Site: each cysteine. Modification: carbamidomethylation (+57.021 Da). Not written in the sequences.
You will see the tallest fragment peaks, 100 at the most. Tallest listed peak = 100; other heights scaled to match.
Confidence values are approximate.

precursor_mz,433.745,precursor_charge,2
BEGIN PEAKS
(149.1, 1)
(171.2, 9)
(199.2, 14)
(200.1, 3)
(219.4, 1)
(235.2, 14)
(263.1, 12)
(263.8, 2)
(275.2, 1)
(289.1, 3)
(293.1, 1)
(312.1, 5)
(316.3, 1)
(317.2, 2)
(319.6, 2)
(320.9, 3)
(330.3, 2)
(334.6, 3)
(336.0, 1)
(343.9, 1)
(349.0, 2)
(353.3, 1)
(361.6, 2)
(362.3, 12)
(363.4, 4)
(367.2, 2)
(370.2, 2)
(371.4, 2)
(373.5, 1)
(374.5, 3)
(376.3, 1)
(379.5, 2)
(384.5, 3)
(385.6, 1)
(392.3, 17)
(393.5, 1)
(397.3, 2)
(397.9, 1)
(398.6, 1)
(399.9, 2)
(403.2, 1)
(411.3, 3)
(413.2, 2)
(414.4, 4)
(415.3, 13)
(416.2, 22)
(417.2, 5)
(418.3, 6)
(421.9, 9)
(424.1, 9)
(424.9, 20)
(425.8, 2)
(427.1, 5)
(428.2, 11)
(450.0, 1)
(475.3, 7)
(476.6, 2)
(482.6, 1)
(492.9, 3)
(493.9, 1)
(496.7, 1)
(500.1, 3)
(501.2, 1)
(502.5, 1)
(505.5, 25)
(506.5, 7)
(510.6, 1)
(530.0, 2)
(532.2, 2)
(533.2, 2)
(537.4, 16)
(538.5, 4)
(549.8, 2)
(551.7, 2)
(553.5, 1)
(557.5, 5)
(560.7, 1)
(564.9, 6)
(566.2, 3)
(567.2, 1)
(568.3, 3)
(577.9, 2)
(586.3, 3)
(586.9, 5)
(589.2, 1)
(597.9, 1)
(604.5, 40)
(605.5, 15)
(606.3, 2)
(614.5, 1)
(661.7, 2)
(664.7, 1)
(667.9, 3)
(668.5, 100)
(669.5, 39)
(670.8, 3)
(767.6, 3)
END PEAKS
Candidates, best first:
#1 VVMGLYGK (fair)
Fragment annotation: {"171.2": "a(2)", "199.2": "b(2)", "312.1": "b(3)-H2O", "330.3": "b(3)", "367.2": "y(3)", "424.9": "p-H2O++", "537.4": "y(5)", "538.5": "y(5) isotope", "668.5": "y(6)", "669.5": "y(6) isotope"}

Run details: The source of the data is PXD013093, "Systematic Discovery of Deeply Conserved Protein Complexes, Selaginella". Sample organism: Selaginella moellendorffii. Sample conditions: run type: fraction series; material: green tissue; extract: native protein extract, size exclusion chromatography; fraction: SEC fraction 33. Digested with trypsin. Recorded on Orbitrap Fusion Lumos. Fragment tolerance: 0.5 m/z.